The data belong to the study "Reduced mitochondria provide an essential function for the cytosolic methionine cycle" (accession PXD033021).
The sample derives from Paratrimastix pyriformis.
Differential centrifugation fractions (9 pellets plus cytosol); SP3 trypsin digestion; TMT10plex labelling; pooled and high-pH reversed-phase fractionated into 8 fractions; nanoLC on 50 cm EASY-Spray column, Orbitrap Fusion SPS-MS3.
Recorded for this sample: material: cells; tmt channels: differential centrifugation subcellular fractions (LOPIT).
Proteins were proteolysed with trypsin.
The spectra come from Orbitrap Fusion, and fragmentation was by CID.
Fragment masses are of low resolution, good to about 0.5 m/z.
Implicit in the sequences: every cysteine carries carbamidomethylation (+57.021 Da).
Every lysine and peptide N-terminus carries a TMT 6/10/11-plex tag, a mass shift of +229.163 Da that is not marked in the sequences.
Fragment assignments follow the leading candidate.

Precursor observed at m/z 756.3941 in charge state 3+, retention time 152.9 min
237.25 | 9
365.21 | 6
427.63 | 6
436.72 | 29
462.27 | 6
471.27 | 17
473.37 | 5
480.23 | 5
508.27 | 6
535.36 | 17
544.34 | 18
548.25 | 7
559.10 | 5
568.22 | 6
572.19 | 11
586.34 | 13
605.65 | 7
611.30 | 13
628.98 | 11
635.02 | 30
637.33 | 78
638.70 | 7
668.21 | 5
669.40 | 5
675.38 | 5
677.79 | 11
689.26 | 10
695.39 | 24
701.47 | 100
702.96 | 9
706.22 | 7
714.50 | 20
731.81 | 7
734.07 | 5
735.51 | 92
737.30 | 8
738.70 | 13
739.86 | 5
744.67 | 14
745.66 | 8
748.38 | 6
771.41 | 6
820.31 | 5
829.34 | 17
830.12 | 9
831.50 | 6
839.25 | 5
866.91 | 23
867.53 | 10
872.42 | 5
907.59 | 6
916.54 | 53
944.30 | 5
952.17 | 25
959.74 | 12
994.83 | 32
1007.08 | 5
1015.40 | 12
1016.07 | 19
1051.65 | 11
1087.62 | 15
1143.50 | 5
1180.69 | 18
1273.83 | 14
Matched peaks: 237.25 y2+, 365.21 y3+, 535.36 y5+, 994.83 y9+, 1180.69 y10+, 473.37 b3+, 586.34 b4+, 714.50 b5+, 771.41 b6+, 872.42 b7+, 959.74 b8+, 1087.62 b9+, 544.34 b9++, 1273.83 b10+, 637.33 b10++, 831.50 b13++, 866.91 b14++, 916.54 b15++, 952.17 b16++, 1016.07 b17++, 1051.65 b18++, 907.59 b15-H2O++, 1007.08 b17-H2O++
Proposed peptide: AATIQGTSQWPYQAVAQAF
Chance of being right: 99%
Other candidates: none in contention
Modifications: only the fixed ones
Explained intensity: 42%
Protein match: T-complex protein 1 subunit gamma (PAPYR_254, A0ABQ8UV95)
Protein positions: 437-455
Neutral mass: 2266.160 Da
Cleavage: one end was not made by the enzyme